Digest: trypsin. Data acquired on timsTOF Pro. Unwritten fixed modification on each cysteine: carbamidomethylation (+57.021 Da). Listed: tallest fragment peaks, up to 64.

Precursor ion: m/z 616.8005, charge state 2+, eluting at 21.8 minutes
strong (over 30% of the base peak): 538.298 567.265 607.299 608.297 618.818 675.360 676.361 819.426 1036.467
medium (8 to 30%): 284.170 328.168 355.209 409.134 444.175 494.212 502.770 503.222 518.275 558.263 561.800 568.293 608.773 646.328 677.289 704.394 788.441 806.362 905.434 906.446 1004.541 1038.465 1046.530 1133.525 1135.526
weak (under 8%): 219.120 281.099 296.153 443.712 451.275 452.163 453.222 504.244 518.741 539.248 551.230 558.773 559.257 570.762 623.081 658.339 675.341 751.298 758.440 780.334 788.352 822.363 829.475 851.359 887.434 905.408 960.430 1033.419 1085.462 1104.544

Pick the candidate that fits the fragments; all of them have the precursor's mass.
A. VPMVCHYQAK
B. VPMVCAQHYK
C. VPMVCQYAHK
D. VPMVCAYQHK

The answer is VPMVCQYAHK, option C. Counting the matched b and y ions gives 9 for A, 9 for B, 12 for C and 10 for D.

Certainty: firm
Peaks accounted for:
284.17: y2
355.21: y3
518.28: y4
646.33: y5
806.36: y6
905.43: y7
453.22: y7++
1036.47: y8
518.74: y8++
1133.53: y9
567.27: y9++
328.17: b3
608.30: p-NH3++
452.16: int CQY
551.23: int VCQY